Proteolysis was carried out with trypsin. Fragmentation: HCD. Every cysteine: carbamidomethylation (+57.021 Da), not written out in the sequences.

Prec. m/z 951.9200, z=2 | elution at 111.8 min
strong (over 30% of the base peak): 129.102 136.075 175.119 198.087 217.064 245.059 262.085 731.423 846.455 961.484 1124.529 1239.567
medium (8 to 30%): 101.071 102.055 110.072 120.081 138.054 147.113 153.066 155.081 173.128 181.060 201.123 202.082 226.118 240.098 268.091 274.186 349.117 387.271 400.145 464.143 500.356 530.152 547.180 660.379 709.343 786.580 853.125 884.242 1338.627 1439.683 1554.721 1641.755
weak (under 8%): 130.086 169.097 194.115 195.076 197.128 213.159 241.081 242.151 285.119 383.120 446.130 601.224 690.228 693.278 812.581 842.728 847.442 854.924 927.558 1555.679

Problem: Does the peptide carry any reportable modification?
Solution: Yes, it carries oxidation on M1.

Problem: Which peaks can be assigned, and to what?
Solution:
- imm(Y), 136.08
- int TV-CO, 173.13
- y1, 175.12
- b2-CH4SO, 198.09
- int TV, 201.12
- int NS, 202.08
- int IV, 213.16
- b2-NH3, 245.06
- b2, 262.09
- y2, 274.19
- b3-CH4SO, 285.12
- b3, 349.12
- y3, 387.27
- b4-CH4SO, 400.15
- b4-H2O, 446.13
- b4, 464.14
- y4, 500.36
- b5-H2O, 547.18
- y5, 660.38
- y6, 731.42
- y7, 846.46
- y8, 961.48
- y9, 1124.53
- y10, 1239.57
- y11, 1338.63
- y12, 1439.68
- y13, 1554.72
- y14, 1641.76

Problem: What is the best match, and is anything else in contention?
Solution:
#1 M(ox)NSDTVDYDDACLIVR (confidence 90%)

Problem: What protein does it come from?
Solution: Nipped-B-like protein (NIPBL, Q6KC79), residues 1743 to 1758.

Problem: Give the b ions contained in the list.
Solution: b2, b3 and b4.